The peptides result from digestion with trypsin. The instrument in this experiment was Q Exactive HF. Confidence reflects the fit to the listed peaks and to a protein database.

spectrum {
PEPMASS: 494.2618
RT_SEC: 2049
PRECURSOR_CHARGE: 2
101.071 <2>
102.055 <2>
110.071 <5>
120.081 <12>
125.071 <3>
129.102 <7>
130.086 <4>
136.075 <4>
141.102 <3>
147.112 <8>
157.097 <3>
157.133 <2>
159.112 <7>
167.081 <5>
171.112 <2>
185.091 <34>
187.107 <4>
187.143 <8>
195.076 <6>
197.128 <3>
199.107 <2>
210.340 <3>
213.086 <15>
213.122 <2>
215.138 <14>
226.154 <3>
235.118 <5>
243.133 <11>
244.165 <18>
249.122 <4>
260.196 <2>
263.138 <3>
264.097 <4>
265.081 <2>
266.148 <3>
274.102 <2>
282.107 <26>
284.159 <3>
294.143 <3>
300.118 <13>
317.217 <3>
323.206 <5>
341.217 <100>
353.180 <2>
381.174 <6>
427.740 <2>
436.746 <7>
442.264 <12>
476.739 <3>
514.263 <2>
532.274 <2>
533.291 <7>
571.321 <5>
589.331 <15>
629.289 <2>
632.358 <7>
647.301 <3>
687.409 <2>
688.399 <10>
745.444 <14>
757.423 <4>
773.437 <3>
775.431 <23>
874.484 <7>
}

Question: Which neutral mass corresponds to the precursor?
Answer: With 1.00728 as the proton mass, (m/z − 1.00728) × 2 = 986.509 Da.

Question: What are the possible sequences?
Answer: DPSVFTPPK (confidence 99%)

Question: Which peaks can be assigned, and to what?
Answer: 147.112 [y1 +K] | 244.165 [y2 +P] | 341.217 [y3 +P] | 442.264 [y4 +T] | 589.331 [y5 +F] | 688.399 [y6 +V] | 775.431 [y7 +S] | 436.746 [y8++ +P] | 213.086 [b2 +DP] | 300.118 [b3 +S] | 647.301 [b6 +VFT] | 129.102 [y1-H2O] | 130.086 [y1-NH3] | 226.154 [y2-H2O] | 323.206 [y3-H2O] | 213.122 [y4-NH3++] | 571.321 [y5-H2O] | 757.423 [y7-H2O] | 427.740 [y8-H2O++] | 195.076 [b2-H2O] | 282.107 [b3-H2O] | 381.174 [b4-H2O] | 629.289 [b6-H2O] | 185.091 [a2] | 159.112 [int SV-CO] | 171.112 [int TP-CO] | 187.107 [int SV] | 199.107 [int TP] | 249.122 [int FT] | 266.148 [int PSV-H2O] | 284.159 [int PSV] | 532.274 [int PSVFT] | 120.081 [Imm-F]

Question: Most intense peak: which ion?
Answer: The annotation at m/z 341.217 is y3, which stands for the last 3 residues (PPK), charge 1+.